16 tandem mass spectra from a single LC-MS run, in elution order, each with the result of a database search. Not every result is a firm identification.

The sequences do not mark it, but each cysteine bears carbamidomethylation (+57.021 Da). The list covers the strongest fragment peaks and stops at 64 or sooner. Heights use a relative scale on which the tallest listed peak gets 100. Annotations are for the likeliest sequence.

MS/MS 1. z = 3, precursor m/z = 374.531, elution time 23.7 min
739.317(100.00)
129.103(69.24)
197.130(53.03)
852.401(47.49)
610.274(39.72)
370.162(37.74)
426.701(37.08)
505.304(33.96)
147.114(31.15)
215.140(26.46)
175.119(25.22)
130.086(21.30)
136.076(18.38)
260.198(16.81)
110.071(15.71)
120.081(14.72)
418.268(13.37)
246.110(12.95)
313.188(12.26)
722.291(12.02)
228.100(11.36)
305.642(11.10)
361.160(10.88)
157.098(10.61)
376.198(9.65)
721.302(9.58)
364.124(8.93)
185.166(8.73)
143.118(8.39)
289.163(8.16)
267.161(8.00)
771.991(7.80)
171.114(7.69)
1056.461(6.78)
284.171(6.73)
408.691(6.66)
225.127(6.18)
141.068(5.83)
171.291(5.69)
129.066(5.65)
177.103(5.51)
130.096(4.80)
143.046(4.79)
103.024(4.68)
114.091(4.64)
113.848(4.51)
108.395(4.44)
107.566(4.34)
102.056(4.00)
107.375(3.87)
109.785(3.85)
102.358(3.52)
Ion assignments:
- 175.119: y1 +R
- 289.163: y2 +N
- 376.198: y3 +S
- 610.274: y5 +D[Dehydrated]H
- 305.642: y5^2
- 739.317: y6 +E
- 370.162: y6^2
- 852.401: y7 +I
- 426.701: y7^2
- 171.114: b2 +LG
- 721.302: y6-H2O
- 722.291: y6-NH3
- 361.160: y6-H2O^2
- 143.118: a2
- 129.103: int(GV-CO)
- 157.098: int(GV)
- 102.056: E immonium
- 110.071: H immonium
Suggested sequence: LGVIED[Dehydrated]HSNR 85%; else none of these 15%
Molecular formula: C47H76N16O16; Explained intensity: 54%

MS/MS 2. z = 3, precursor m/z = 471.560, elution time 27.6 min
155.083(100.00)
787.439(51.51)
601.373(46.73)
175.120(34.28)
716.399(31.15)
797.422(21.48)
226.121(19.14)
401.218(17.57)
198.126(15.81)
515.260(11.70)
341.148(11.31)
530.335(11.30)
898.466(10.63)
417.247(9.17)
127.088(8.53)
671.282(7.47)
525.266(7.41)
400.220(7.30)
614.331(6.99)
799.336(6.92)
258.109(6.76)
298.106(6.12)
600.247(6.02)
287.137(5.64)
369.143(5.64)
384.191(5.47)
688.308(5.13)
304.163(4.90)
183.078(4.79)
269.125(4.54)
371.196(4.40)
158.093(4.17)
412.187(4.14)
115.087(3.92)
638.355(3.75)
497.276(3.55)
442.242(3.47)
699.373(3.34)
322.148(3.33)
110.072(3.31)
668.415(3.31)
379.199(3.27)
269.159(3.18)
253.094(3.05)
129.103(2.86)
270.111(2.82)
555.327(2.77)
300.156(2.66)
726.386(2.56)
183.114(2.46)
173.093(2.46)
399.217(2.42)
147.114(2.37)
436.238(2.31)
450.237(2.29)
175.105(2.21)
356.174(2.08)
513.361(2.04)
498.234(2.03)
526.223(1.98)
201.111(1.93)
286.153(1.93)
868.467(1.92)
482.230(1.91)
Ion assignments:
- 175.120: y1 +R
- 304.163: y2 +E
- 401.218: y3 +P
- 201.111: y3^2
- 515.260: y4 +N
- 614.331: y5 +V
- 356.174: b3 +AFH
- 600.247: b5 +N[Deamidated]E
- 671.282: b6 +A
- 799.336: b7 +Q
- 158.093: y1-NH3
- 286.153: y2-H2O
- 287.137: y2-NH3
- 384.191: y3-NH3
- 498.234: y4-NH3
- 341.148: int(NPE)
- 110.072: H immonium
Suggested sequence: AFHN[Deamidated]EAQVNPER 95%
Molecular formula: C60H89N19O21; Explained intensity: 23%; Protein's organism: Homo sapiens

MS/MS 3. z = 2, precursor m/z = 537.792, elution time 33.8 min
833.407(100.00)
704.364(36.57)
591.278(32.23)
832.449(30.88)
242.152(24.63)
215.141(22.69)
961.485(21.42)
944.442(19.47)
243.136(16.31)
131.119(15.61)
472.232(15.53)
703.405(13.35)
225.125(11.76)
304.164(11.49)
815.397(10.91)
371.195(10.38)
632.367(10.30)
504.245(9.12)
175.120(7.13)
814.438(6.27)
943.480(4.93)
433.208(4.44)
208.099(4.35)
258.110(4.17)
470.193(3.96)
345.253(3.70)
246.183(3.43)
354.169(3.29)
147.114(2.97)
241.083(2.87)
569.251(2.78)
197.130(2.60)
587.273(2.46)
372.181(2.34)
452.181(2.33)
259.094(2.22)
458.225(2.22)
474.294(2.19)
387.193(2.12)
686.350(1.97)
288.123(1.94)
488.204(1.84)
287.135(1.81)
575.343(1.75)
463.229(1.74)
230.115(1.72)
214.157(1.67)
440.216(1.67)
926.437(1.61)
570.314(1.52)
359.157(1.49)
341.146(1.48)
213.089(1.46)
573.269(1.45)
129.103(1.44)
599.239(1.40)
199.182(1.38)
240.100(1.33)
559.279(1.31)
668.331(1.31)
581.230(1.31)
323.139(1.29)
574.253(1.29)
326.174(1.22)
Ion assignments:
- 147.114: y1 +K
- 246.183: y2 +V
- 345.253: y3 +V
- 474.294: y4 +E
- 575.343: y5 +T
- 632.367: y6 +G
- 703.405: y7 +A
- 832.449: y8 +E
- 961.485: y9 +Q[Deamidated]
- 243.136: b2 +IQ[Deamidated]
- 372.181: b3 +E
- 129.103: y1-H2O
- 814.438: y8-H2O
- 943.480: y9-H2O
- 225.125: b2-H2O
- 354.169: b3-H2O
- 215.141: a2
- 230.115: int(AGT)
- 240.100: int(EAG-H2O)
- 258.110: int(EAG)
- 288.123: int(GTE)
- 359.157: int(EAGT)
- 387.193: int(GTEV)
Suggested sequence: IQ[Deamidated]EAGTEVVK 98%
Molecular formula: C46H79N11O18; Explained intensity: 33%; Protein's organism: Homo sapiens

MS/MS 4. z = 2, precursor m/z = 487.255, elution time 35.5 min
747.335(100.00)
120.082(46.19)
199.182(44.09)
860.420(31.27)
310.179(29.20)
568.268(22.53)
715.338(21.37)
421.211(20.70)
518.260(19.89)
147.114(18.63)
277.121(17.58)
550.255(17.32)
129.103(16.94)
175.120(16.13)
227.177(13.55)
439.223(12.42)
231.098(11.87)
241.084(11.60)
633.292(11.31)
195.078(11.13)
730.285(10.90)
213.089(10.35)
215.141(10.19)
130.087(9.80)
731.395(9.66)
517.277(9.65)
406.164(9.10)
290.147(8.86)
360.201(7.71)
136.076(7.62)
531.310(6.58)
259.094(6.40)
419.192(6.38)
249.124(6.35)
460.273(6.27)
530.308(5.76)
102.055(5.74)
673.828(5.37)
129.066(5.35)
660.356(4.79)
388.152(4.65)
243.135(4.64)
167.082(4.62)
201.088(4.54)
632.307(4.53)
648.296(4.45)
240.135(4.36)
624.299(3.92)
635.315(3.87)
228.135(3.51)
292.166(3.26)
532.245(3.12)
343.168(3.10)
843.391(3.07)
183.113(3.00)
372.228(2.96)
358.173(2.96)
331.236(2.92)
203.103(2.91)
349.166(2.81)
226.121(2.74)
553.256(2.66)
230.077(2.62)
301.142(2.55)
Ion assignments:
- 175.120: y1 +R
- 290.147: y2 +D
- 419.192: y3 +Q[Deamidated]
- 518.260: y4 +V
- 633.292: y5 +D
- 747.335: y6 +N
- 860.420: y7 +L
- 227.177: b2 +IL
- 843.391: y7-NH3
- 439.223: b4-NH3
- 199.182: a2
Suggested sequence: ILNDVQ[Deamidated]DR 98%
Molecular formula: C40H68N12O16; Explained intensity: 37%

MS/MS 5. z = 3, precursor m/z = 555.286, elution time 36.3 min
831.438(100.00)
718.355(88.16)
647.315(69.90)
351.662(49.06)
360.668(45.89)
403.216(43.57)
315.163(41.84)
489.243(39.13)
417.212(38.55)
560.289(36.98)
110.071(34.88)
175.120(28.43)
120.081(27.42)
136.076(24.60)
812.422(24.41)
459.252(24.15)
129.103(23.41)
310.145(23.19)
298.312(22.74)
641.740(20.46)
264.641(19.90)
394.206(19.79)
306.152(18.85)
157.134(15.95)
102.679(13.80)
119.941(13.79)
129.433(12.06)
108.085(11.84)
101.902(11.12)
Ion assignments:
- 175.120: y1 +R
- 489.243: y4 +GQQ[Deamidated]
- 560.289: y5 +A
- 647.315: y6 +S
- 718.355: y7 +A
- 831.438: y8 +L
- 459.252: b4
- 310.145: b5^2 +C
- 360.668: b6^2 +T
- 417.212: b7^2 +I
- 351.662: b6-H2O^2
- 110.071: H immonium
Suggested sequence: HALHCTILASAGQQ[Deamidated]R 55%; else HALHCTILASAGQ[Deamidated]QR 40%
Positional isomers that this scan does not fully resolve.
Protein's organism: Homo sapiens

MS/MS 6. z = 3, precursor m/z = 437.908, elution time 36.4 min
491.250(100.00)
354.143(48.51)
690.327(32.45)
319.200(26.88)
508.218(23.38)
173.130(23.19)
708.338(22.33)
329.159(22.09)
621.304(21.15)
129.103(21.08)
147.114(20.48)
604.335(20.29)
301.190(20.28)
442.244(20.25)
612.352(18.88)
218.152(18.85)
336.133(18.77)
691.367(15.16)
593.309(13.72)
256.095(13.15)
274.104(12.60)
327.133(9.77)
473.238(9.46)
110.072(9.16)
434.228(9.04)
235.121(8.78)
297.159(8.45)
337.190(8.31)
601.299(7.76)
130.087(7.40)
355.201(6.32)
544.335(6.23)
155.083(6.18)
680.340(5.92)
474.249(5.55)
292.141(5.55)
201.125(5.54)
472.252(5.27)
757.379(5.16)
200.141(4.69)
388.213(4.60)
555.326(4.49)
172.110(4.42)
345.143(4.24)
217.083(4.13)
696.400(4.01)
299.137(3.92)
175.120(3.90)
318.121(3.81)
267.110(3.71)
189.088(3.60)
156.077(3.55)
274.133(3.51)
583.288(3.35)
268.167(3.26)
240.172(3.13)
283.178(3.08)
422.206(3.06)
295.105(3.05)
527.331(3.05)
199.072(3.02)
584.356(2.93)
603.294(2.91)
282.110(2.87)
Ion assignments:
- 147.114: y1 +K
- 301.190: y3 +PG
- 472.252: y5 +GN
- 601.299: y6 +Q[Deamidated]
- 757.379: y8 +GV
- 329.159: b3 +RGD
- 442.244: b4 +I
- 555.326: b5 +I
- 612.352: b6 +G
- 129.103: y1-H2O
- 130.087: y1-NH3
- 283.178: y3-H2O
- 156.077: b3-H2O^2
- 527.331: a5
- 584.356: a6
Suggested sequence: RGDIIGVQ[Deamidated]GNPGK 75%; else RGDIIGVQGN[Deamidated]PGK 25%
Positional isomers that this scan does not fully resolve.
Protein's organism: Homo sapiens

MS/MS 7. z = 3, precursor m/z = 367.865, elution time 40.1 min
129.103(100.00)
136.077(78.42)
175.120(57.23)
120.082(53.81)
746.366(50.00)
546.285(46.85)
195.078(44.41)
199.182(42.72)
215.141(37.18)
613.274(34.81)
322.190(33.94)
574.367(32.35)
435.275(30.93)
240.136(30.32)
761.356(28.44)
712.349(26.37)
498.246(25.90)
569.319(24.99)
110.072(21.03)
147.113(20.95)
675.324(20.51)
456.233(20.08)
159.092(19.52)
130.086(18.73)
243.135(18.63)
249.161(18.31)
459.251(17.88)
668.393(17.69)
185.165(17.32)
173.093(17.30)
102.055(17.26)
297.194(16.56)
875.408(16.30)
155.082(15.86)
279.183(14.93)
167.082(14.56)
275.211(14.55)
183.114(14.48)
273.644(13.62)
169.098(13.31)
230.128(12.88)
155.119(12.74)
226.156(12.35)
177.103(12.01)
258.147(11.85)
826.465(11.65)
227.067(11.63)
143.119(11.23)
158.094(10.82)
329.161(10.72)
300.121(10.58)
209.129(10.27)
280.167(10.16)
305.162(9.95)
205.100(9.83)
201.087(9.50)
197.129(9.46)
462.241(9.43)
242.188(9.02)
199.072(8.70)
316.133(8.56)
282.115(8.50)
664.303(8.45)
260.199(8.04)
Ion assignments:
- 175.120: y1 +R
- 322.190: y2 +F
- 459.251: y3 +H
- 230.128: y3^2
- 546.285: y4 +S
- 273.644: y4^2
- 675.324: y5 +Q[Deamidated]
- 746.366: y6 +A
- 875.408: y7 +E
- 158.094: y1-NH3
- 305.162: y2-NH3
- 329.161: y5-H2O^2
- 199.182: a2
- 102.055: E immonium
- 110.072: H immonium
- 120.082: F immonium
Suggested sequence: LLEAQ[Deamidated]SHFR 99%
Molecular formula: C49H76N14O15; Explained intensity: 31%; Protein's organism: Homo sapiens

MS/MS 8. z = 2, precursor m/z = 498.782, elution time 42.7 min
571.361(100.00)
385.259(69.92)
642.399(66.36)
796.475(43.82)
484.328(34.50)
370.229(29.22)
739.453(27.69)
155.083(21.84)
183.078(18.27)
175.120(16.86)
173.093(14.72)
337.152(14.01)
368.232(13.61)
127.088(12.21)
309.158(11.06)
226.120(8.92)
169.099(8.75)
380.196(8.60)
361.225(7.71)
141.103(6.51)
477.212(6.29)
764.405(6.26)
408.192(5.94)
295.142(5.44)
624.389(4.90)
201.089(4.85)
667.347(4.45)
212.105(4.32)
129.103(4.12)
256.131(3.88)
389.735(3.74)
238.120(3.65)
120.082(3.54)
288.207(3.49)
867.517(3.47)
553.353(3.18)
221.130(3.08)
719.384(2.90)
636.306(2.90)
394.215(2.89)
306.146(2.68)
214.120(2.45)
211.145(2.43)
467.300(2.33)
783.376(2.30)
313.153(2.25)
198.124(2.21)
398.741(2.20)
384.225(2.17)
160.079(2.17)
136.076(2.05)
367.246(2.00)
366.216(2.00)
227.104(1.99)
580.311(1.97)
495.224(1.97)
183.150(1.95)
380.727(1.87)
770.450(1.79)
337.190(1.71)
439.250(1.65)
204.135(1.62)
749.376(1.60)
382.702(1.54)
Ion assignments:
- 175.120: y1 +R
- 288.207: y2 +L
- 385.259: y3 +P
- 484.328: y4 +V
- 571.361: y5 +S
- 642.399: y6 +A
- 739.453: y7 +P
- 370.229: y7^2
- 796.475: y8 +G
- 398.741: y8^2
- 867.517: y9 +A
- 201.089: b2 +Q[Deamidated]A
- 367.246: y3-H2O
- 368.232: y3-NH3
- 467.300: y4-NH3
- 553.353: y5-H2O
- 624.389: y6-H2O
- 361.225: y7-H2O^2
- 389.735: y8-H2O^2
- 183.078: b2-H2O
- 337.152: b4-H2O
- 408.192: b5-H2O
- 495.224: b6-H2O
- 173.093: a2
- 127.088: int(GP-CO)
- 141.103: int(PA-CO)
- 155.083: int(GP)
- 169.099: int(PA)
- 183.150: int(PL-CO)
- 211.145: int(PL)
- 226.120: int(AGP)
- 238.120: int(PAS-H2O)
- 256.131: int(PAS)
- 313.153: int(GPAS)
Suggested sequence: Q[Deamidated]AGPASVPLR 99%
Molecular formula: C43H73N13O14; Explained intensity: 85%; Protein's organism: Homo sapiens

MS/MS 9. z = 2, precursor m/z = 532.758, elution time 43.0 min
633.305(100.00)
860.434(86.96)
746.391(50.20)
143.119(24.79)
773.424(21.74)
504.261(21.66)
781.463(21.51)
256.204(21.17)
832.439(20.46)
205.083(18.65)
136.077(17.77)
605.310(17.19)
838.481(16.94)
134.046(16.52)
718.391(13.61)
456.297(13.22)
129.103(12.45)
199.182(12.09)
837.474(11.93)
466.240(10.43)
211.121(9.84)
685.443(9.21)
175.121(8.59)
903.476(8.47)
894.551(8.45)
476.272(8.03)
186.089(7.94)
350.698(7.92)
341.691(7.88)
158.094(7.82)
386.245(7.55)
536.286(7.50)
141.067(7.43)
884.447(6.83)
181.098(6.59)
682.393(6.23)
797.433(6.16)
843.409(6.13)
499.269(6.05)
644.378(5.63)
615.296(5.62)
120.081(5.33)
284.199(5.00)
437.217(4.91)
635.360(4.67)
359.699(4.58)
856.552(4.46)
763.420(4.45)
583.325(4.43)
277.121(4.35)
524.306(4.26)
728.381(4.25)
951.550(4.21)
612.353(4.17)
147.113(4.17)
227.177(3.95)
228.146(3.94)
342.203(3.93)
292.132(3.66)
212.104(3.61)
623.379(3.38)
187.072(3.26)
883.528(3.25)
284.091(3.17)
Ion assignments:
- 134.046: y1 +D
- 205.083: y2 +A
- 228.146: b2 +AR
- 504.261: b4 +FE
- 633.305: b5 +E
- 746.391: b6 +L
- 860.434: b7 +N
- 466.240: b8^2 +A
- 187.072: y2-H2O
- 211.121: b2-NH3
- 615.296: b5-H2O
- 728.381: b6-H2O
- 843.409: b7-NH3
- 605.310: a5
- 718.391: a6
- 832.439: a7
- 158.094: int(NA-CO)
- 186.089: int(NA)
- 277.121: int(FE)
- 120.081: F immonium
Suggested sequence: ARFEELNAD 99%
Molecular formula: C45H69N13O17; Explained intensity: 53%

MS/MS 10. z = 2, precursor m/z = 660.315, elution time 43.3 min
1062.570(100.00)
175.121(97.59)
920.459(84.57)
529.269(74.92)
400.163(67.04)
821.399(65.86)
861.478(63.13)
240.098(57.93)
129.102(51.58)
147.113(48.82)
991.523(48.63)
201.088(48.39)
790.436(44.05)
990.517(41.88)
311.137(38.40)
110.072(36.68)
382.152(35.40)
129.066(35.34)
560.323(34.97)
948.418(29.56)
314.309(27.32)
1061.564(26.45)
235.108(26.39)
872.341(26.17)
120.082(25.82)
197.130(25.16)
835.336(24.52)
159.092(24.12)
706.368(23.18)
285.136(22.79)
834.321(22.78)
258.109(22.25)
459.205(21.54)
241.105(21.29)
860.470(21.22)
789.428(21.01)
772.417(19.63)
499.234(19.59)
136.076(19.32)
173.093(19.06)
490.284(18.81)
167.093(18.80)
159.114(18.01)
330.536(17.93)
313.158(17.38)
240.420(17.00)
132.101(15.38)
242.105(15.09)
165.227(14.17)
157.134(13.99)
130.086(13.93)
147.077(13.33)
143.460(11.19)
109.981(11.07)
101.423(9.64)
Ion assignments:
- 147.113: y1 +K
- 706.368: y6
- 821.399: y7 +D
- 920.459: y8 +V
- 529.269: y9^2 +H
- 400.163: b3 +DFH
- 499.234: b4 +V
- 872.341: b7 +DEQ[Deamidated]
- 129.102: y1-H2O
- 130.086: y1-NH3
- 382.152: b3-H2O
- 235.108: a2
- 110.072: H immonium
- 120.082: F immonium
Suggested sequence: DFHVDEQ[Deamidated]TTVK 95%
Molecular formula: C57H86N14O22; Explained intensity: 34%; Protein's organism: Bos taurus

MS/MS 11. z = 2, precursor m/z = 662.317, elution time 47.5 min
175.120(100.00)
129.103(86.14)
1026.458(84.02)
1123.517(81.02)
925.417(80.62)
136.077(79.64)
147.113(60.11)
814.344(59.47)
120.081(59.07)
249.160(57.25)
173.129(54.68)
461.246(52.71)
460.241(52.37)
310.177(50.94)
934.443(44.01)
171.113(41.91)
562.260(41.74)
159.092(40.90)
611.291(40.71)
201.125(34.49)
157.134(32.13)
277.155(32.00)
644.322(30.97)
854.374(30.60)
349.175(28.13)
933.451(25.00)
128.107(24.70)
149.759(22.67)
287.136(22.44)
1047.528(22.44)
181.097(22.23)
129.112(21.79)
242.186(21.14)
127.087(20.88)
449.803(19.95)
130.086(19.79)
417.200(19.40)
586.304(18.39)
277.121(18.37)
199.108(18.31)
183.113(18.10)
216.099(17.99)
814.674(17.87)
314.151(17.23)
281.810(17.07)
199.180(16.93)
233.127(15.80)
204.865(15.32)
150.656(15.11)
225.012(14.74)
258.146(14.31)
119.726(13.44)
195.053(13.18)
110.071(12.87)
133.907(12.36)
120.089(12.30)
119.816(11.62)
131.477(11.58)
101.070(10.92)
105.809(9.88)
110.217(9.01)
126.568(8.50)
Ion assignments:
- 147.113: y1 +K
- 310.177: y2 +Y
- 611.291: y4 +WD
- 854.374: y6 +NQ[Deamidated]
- 925.417: y7 +A
- 1026.458: y8 +T
- 1123.517: y9 +P
- 562.260: y9^2
- 201.125: b2 +VT
- 129.103: y1-H2O
- 130.086: y1-NH3
- 183.113: b2-H2O
- 173.129: a2
- 287.136: int(TAN)
- 136.077: Y immonium
- 159.092: W immonium
Suggested sequence: VTPTANQ[Deamidated]WDYK 60%; else VTPTAN[Deamidated]QWDYK 40%
Positional isomers that this scan does not fully resolve.
Protein's organism: Homo sapiens

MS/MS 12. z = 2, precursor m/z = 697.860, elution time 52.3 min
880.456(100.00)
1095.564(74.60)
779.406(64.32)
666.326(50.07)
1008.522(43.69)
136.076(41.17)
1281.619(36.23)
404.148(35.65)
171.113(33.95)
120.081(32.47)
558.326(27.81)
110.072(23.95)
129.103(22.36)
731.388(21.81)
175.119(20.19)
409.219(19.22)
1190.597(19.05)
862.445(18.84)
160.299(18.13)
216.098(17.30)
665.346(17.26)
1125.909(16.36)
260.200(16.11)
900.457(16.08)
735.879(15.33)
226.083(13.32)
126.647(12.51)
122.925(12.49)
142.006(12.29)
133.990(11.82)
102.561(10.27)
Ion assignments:
- 175.119: y1 +R
- 409.219: y3 +FS
- 666.326: y5 +QQ[Deamidated]
- 779.406: y6 +L
- 880.456: y7 +T
- 1008.522: y8 +Q
- 1095.564: y9 +S
- 1281.619: y11 +GE
- 171.113: b2 +LG
- 862.445: y7-H2O
- 216.098: int(SQ)
- 120.081: F immonium
Suggested sequence: LGESQTLQQ[Deamidated]FSR 55%; else LGESQTLQ[Deamidated]QFSR 35%
Positional isomers that this scan does not fully resolve.
Protein's organism: Homo sapiens

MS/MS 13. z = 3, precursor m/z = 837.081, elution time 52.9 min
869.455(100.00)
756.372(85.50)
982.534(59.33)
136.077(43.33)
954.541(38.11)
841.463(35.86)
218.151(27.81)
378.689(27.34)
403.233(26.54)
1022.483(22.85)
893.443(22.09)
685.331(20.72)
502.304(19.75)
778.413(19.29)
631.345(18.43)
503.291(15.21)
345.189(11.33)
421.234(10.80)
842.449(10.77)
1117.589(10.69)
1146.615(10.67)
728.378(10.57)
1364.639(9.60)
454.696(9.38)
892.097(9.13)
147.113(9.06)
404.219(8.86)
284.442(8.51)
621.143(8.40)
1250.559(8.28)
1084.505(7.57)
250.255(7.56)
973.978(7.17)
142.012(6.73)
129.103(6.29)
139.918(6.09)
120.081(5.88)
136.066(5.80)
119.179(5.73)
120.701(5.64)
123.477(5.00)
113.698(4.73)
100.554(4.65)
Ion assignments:
- 147.113: y1 +K
- 218.151: y2 +A
- 403.233: y4 +GQ
- 502.304: y5 +V
- 631.345: y6 +Q[Deamidated]
- 778.413: y7 +F
- 893.443: y8 +D
- 1022.483: y9 +E
- 1250.559: y11 +NN
- 1364.639: y12 +N
- 345.189: b3 +TSR
- 685.331: b6 +PEN
- 756.372: b7 +A
- 378.689: b7^2
- 869.455: b8 +I
- 982.534: b9 +I
- 129.103: y1-H2O
- 728.378: a7
- 841.463: a8
- 954.541: a9
- 120.081: F immonium
- 136.077: Y immonium
Suggested sequence: TSRPENAIIYNNNEDFQ[Deamidated]VGQAK 90%; else TSRPENAIIYNNNEDFQVGQ[Deamidated]AK 10%
Positional isomers that this scan does not fully resolve.
Molecular formula: C107H165N31O39; Explained intensity: 79%; Protein's organism: Homo sapiens

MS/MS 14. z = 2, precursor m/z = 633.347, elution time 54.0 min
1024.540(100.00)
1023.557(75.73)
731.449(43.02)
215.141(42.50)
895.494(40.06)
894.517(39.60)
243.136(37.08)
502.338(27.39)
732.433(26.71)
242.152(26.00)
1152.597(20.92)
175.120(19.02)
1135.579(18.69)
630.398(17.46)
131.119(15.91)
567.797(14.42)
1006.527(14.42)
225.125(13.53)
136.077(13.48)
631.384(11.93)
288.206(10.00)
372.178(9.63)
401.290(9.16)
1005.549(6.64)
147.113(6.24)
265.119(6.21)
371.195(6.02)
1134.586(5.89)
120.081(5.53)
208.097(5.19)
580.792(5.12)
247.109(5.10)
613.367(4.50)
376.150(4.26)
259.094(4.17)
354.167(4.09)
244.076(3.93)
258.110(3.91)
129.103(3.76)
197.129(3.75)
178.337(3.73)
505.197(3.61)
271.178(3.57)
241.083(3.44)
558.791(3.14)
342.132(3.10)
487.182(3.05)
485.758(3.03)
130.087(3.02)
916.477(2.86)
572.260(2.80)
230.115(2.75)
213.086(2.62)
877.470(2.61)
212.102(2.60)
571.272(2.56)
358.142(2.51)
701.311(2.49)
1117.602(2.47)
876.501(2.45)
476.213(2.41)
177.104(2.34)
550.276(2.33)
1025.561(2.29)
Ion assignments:
- 175.120: y1 +R
- 288.206: y2 +L
- 401.290: y3 +I
- 502.338: y4 +T
- 630.398: y5 +Q
- 731.449: y6 +T
- 894.517: y7 +Y
- 1023.557: y8 +E
- 1152.597: y9 +Q[Deamidated]
- 243.136: b2 +LQ[Deamidated]
- 372.178: b3 +E
- 271.178: y2-NH3
- 613.367: y5-NH3
- 876.501: y7-H2O
- 1005.549: y8-H2O
- 1006.527: y8-NH3
- 1134.586: y9-H2O
- 1135.579: y9-NH3
- 567.797: y9-H2O^2
- 225.125: b2-H2O
- 354.167: b3-H2O
- 215.141: a2
- 212.102: int(TQ-H2O)
- 230.115: int(TQ)
- 241.083: int(Q[Deamidated]E-H2O)
- 247.109: int(YT-H2O)
- 259.094: int(Q[Deamidated]E)
- 265.119: int(YT)
- 136.077: Y immonium
Suggested sequence: LQ[Deamidated]EYTQTILR 90%
Molecular formula: C56H92N14O19; Explained intensity: 60%; Protein's organism: Homo sapiens

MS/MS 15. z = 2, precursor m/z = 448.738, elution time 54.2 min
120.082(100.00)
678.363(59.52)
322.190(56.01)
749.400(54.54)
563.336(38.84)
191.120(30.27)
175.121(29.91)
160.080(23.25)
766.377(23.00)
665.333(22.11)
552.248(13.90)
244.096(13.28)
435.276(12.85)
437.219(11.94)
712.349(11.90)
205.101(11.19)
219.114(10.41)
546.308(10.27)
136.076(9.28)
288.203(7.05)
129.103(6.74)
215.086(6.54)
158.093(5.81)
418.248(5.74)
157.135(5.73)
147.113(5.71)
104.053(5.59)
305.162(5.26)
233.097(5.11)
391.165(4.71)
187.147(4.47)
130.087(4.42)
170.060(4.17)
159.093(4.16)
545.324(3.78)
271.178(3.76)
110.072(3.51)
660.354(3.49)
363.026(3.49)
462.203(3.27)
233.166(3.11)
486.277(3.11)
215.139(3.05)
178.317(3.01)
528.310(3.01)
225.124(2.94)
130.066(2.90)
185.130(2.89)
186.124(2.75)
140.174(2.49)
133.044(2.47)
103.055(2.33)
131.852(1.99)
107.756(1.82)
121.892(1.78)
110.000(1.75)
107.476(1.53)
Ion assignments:
- 175.121: y1 +R
- 288.203: y2 +L
- 435.276: y3 +F
- 563.336: y4 +Q
- 678.363: y5 +D
- 749.400: y6 +A
- 219.114: b2 +FA
- 462.203: b4 +DQ
- 158.093: y1-NH3
- 271.178: y2-NH3
- 418.248: y3-NH3
- 545.324: y4-H2O
- 546.308: y4-NH3
- 660.354: y5-H2O
- 191.120: a2
- 244.096: int(DQ)
- 391.165: int(DQF)
- 120.082: F immonium
Suggested sequence: FADQFLR 99%
Molecular formula: C42H61N11O11; Explained intensity: 58%; Protein's organism: Homo sapiens

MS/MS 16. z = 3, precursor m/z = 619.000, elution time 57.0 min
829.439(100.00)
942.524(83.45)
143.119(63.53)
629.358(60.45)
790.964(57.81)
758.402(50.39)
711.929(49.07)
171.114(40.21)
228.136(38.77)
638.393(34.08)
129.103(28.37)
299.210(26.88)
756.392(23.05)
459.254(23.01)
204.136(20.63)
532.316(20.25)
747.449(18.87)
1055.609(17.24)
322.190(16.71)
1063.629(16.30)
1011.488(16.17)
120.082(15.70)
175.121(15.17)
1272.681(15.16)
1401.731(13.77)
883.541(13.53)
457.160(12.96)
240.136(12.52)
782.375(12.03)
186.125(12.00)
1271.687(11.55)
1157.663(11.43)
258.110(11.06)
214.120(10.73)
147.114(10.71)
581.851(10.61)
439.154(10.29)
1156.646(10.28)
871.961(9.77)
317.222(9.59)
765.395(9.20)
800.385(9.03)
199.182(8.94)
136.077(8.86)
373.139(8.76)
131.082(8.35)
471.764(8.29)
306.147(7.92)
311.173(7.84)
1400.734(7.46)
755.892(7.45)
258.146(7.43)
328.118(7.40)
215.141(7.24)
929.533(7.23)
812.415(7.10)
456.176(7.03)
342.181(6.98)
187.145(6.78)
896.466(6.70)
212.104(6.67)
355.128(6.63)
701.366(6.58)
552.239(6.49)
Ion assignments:
- 175.121: y1 +R
- 322.190: y2 +F
- 459.254: y3 +H
- 629.358: y5 +GL
- 758.402: y6 +E
- 829.439: y7 +A
- 942.524: y8 +L
- 471.764: y8^2
- 1055.609: y9 +I
- 1271.687: y11 +DT
- 1400.734: y12 +Q[Deamidated]
- 171.114: b2 +IG
- 228.136: b3 +G
- 800.385: b8
- 812.415: y7-NH3
- 755.892: y13-H2O^2
- 756.392: y13-NH3^2
- 782.375: b8-H2O
- 143.119: a2
- 187.145: int(TI-CO)
- 214.120: int(GGV)
- 215.141: int(TI)
- 258.110: int(QQ[Deamidated])
- 342.181: int(GGVQ)
- 373.139: int(QQ[Deamidated]D)
- 120.082: F immonium
- 1272.681: y11 M+1
Suggested sequence: IGGVQQ[Deamidated]DTILAEGLHFR 80%; else IGGVQ[Deamidated]QDTILAEGLHFR 15%
Positional isomers that this scan does not fully resolve.
Protein's organism: Homo sapiens

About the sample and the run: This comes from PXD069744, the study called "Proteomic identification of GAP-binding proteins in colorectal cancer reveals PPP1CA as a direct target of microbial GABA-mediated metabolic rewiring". The sample is from Homo sapiens. The sample: strain: RKO; material: cell lysate; health: colorectal cancer; treatment: glyceraldehyde 3-phosphate. Proteolysis: trypsin. The spectra come from Orbitrap Fusion Lumos, and fragmentation was by HCD.